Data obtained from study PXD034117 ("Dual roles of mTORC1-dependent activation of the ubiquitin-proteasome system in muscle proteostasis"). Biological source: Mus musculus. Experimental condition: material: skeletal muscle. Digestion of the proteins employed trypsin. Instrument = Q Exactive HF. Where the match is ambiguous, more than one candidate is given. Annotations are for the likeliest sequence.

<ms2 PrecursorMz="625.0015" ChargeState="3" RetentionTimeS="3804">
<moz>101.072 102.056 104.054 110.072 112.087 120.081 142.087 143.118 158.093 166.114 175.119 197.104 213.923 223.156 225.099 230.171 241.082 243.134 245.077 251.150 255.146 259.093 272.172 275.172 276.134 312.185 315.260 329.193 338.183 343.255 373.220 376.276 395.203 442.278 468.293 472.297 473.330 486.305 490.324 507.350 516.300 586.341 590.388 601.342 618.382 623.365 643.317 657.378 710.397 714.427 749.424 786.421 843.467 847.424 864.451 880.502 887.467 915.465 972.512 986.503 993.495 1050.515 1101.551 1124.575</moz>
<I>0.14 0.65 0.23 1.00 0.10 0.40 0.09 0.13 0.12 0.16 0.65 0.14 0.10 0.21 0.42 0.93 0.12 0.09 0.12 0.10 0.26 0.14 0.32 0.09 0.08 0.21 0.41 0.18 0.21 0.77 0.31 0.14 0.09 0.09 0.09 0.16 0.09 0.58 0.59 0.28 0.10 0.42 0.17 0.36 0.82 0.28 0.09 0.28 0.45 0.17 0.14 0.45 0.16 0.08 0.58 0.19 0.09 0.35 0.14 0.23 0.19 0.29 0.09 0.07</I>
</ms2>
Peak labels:
175.119: y1 +R
272.172: y2 +P
373.220: y3 +T
486.305: y4 +I
623.365: y5 +H
312.185: y5(2+)
710.397: y6 +S
880.502: y8 +GL
1124.575: y10 +DE
343.255: b1 +(+229.16)-I
490.324: b2 +F
618.382: b3 +Q
749.424: b4 +M
864.451: b5 +D
993.495: b6 +E
1050.515: b7 +G
158.093: y1-NH3
255.146: y2-NH3
468.293: y4-H2O
847.424: b5-NH3
315.260: a1
590.388: a3
197.104: internal SH-CO
223.156: internal HI-CO
225.099: internal SH
245.077: internal DE
251.150: internal HI
276.134: internal FQ
338.183: internal LSH
395.203: internal GLSH
101.072: imm. Q
102.056: imm. E
104.054: imm. M
110.072: imm. H
112.087: imm. R-NH3
120.081: imm. F
230.171: tag ion
Hits:
#1 (+229.16)-IFQMDEGLSHITPR - 0.99
Mods: a TMT 6/10/11-plex tag on the N-terminus
Precursor mass error: +3.2 ppm
Bonds covered: 13 of 13
Taxon: Mus musculus
Observed mass: 1871.983 Da